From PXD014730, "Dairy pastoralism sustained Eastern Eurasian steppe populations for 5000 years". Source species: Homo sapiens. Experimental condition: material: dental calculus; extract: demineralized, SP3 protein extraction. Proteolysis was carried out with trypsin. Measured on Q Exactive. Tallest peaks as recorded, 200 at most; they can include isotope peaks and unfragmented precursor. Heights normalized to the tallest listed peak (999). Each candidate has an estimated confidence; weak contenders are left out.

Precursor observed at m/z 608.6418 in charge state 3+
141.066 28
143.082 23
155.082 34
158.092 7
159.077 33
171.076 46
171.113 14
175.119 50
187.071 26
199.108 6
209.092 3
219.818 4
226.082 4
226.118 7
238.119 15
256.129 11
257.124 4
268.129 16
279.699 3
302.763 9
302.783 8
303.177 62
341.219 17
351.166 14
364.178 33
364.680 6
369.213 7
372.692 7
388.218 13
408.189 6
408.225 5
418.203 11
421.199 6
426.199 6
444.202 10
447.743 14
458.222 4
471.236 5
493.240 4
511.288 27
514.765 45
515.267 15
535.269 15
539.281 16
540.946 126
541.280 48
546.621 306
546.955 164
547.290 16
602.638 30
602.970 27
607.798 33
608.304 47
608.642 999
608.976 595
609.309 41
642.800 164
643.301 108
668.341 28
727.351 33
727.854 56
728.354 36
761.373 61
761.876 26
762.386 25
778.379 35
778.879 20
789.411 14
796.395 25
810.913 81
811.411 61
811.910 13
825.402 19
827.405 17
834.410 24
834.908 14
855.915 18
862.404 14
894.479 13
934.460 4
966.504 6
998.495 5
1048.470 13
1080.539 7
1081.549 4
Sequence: GEPGLRGEIGNP[Oxidation]GRDGAR (confidence 40%)
What each peak is: y1 = 175.119, y3 = 303.177, y4 = 418.203, y7++ = 372.692, y9++ = 458.222, y10++ = 514.765, y16+++ = 546.621, b2 = 187.071, b8 = 796.395, b10 = 966.504, b11 = 1080.539, b15++ = 761.373, b17++ = 825.402, y1-NH3 = 158.092, y7-NH3 = 727.351, y7-NH3++ = 364.178, y8-NH3++ = 421.199, y16-NH3++ = 810.913, b8-H2O = 778.379, a2 = 159.077, a3 = 256.129, precursor-H2O+++ = 602.638, precursor+++ = 608.642, y7-NH3++ M+1 = 364.680, y10++ M+1 = 515.267, y16+++ M+1 = 546.955, y16+++ M+2 = 547.290, precursor-H2O+++ M+1 = 602.970, precursor+++ M+1 = 608.976, precursor+++ M+2 = 609.309, b15++ M+1 = 761.876, y16-NH3++ M+1 = 811.411, y16-NH3++ M+2 = 811.910, b11 M+1 = 1081.549